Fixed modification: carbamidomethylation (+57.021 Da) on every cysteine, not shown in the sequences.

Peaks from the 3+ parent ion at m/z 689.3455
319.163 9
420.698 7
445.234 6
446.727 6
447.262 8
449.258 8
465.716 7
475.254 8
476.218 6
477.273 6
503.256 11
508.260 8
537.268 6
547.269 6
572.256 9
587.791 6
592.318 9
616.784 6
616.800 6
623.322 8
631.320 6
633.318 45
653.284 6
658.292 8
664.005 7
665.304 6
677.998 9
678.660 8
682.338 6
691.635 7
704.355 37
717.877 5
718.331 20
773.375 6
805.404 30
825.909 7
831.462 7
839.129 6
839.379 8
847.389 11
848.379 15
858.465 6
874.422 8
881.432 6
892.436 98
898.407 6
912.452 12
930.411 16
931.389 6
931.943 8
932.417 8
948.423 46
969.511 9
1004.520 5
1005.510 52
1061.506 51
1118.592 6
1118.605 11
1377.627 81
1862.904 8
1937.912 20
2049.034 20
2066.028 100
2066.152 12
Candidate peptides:
1. KDATSSQETLLSTAADKDGK, probability 99%
Mods: none
Cleavages seen: 14 of 19
Taxon: Mus musculus
Observed mass: 2065.015 Da
Peak assignments: 319.163 = y3 | 447.262 = y4 | 633.318 = y6 | 704.355 = y7 | 805.404 = y8 | 892.436 = y9 | 446.727 = y9^2+ | 1005.510 = y10 | 1118.605 = y11 | 825.909 = y16^2+ | 1937.912 = y19 | 503.256 = b5 | 718.331 = b7 | 847.389 = b8 | 948.423 = b9 | 1061.506 = b10 | 587.791 = b11^2+ | 631.320 = b12^2+ | 874.422 = b17^2+ | 1862.904 = b18 | 931.943 = b18^2+ | 572.256 = b6-18 | 930.411 = b9-18 | 931.389 = b9-17 | 465.716 = b9-18^2+ | 2066.028 = prec

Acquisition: Organism(s): Mus musculus. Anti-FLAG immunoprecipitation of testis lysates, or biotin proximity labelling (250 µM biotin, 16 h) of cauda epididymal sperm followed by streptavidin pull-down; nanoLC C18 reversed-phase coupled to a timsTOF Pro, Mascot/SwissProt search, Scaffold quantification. The sample was digested using trypsin.